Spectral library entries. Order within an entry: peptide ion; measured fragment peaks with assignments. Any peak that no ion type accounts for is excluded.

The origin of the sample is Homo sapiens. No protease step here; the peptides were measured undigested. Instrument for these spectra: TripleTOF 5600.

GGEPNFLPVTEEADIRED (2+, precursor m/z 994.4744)
212.106 <13> [PN internal], 216.105 <4> [a3], 244.098 <10> [b3], 323.137 <3> [b4-H2O], 359.171 <13> [PNF internal],
419.186 <4> [y3], 438.166 <4> [b5-NH3], 532.280 <17> [y4], 627.310 <7> [PVTEEA internal], 647.287 <2> [y5],
687.349 <6> [a7], 698.317 <11> [b7-NH3], 715.348 <13> [b7], 718.359 <4> [y6], 847.420 <4> [y7],
959.442 <3> [y8-NH3], 976.456 <4> [y8], 1060.426 <3> [y9-NH3], 1077.488 <6> [y9], 1255.588 <3> [y11-H2O],
1273.610 <100> [y11], 1386.685 <18> [y12], 1744.893 <6> [y15]
Probability correct: 99%

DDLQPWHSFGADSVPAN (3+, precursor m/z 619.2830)
133.063 <23> [y1], 231.063 <16> [b2], 284.131 <22> [y3-NH3], 301.154 <100> [y3], 472.220 <18> [b4],
569.266 <42> [b5], 613.292 <44> [precursor-H2O^3], 673.311 <12> [y7], 684.296 <25> [y13-NH3^2], 892.405 <20> [b7],
1084.475 <33> [y11-NH3], 1126.513 <21> [b9], 1254.587 <22> [b11], 1369.614 <15> [b12], 1438.650 <67> [b13-H2O]
Probability correct: 99%